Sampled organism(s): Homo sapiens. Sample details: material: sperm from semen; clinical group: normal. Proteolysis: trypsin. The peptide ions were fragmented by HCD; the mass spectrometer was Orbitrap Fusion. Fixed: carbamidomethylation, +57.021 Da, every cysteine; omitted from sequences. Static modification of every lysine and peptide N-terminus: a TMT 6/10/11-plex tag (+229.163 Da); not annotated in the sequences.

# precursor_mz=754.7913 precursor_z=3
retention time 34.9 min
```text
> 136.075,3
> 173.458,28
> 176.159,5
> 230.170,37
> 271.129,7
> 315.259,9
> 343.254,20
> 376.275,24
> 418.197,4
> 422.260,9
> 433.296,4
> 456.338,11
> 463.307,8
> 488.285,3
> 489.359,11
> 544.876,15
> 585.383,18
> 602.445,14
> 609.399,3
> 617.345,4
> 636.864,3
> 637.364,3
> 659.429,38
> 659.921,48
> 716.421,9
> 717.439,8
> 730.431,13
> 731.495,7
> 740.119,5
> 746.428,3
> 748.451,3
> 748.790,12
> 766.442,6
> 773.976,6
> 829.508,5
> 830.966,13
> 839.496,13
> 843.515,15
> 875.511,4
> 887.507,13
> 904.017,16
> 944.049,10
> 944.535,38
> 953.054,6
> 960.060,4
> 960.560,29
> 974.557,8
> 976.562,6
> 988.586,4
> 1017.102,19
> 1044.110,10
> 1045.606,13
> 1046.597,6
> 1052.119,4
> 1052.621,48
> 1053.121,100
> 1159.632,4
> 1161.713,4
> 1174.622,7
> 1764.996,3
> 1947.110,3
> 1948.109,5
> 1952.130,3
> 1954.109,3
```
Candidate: LLEMLDTEKELLK
Confidence in the match: almost certain
PTMs: only the fixed ones
Molecular formula: C94[13C]12H183N18[15N]3O29S
Error: -0.2 ppm
Explained intensity: 48%
Bond coverage: 12 of 12
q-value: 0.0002
Protein match: Coiled-coil domain-containing protein 91 (CCDC91, Q7Z6B0)
Organism: Homo sapiens
Neutral mass: 2261.352 Da
Order not shown by the fragments: none
Interpreted peaks:
- y7^2, 659.921
- b6, 944.535
- tag ion, 230.170
- y12^2, 960.560
- y1, 376.275
- b1, 343.254
- b3, 585.383
- y11^2, 904.017
- y5^2, 544.876
- y3, 602.445
- b10^2, 830.966
- y10^2, 839.496
- b11^2, 887.507
- p-H2O^3, 748.790
- b2, 456.338
- y2, 489.359
- b12^2, 944.049
- b4, 716.421
- a1, 315.259
- y8^2, 717.439
- b8, 1174.622
- y9^2, 773.976
- b9^2, 766.442
- b5, 829.508
- y6^2, 609.399